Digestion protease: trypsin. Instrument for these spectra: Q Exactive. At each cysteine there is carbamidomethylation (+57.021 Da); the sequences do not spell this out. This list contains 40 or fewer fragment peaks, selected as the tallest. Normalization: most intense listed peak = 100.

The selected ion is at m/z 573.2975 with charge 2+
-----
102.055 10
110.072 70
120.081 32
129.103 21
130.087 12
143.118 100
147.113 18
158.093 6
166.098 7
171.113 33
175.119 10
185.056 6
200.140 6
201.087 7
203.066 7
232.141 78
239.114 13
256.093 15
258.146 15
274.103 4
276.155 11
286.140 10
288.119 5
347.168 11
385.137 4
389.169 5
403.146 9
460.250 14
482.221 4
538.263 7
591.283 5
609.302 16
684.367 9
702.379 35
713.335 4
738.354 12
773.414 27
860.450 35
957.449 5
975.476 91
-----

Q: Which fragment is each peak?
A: 175.119 y1 +R, 232.141 y2 +G, 347.168 y3 +D, 460.250 y4 +I, 702.379 y6 +EI, 773.414 y7 +A, 860.450 y8 +S, 975.476 y9 +D, 171.113 b2 +AV, 286.140 b3 +D, 158.093 y1-17, 684.367 y6-18, 143.118 a2, 258.146 a3, 185.056 int(DS-18), 201.087 int(AE), 203.066 int(DS), 256.093 int(DSA-18), 274.103 int(DSA), 288.119 int(SAE), 403.146 int(DSAE), 102.055 immonium E

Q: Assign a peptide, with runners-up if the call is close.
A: AVDSAEIIDGR (very high)

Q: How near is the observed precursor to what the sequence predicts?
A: The calculated m/z comes out at 573.2935, for an error of +7.0 ppm.